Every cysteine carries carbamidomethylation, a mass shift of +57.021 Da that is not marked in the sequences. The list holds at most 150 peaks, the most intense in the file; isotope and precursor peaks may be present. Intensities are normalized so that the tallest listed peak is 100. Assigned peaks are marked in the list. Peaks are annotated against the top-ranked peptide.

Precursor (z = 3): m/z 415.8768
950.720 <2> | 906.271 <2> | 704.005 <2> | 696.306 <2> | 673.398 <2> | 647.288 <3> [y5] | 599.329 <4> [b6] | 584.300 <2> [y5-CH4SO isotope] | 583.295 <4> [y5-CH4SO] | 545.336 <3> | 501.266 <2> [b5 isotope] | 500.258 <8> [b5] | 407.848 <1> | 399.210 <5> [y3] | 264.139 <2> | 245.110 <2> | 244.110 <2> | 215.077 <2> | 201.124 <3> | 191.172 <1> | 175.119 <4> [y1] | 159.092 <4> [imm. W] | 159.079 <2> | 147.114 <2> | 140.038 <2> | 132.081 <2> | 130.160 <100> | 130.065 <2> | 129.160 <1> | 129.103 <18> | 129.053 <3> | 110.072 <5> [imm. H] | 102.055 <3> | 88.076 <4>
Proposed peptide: KAGWGVM[+15.9949]TSHR 90%
Precursor error: +0.1 ppm
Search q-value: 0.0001
Residues whose order the peaks leave open: K1-G5, M7-T8, S9-H10

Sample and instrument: Sample conditions: organism: Arabidopsis thaliana; strain: Columbia; material: submerged culture medium; genotype: wild type; medium: B5 liquid medium with 1% sucrose; extract: Lys-C/trypsin digest. The protein sample was treated with trypsin for digestion. These are HCD spectra acquired on Q Exactive.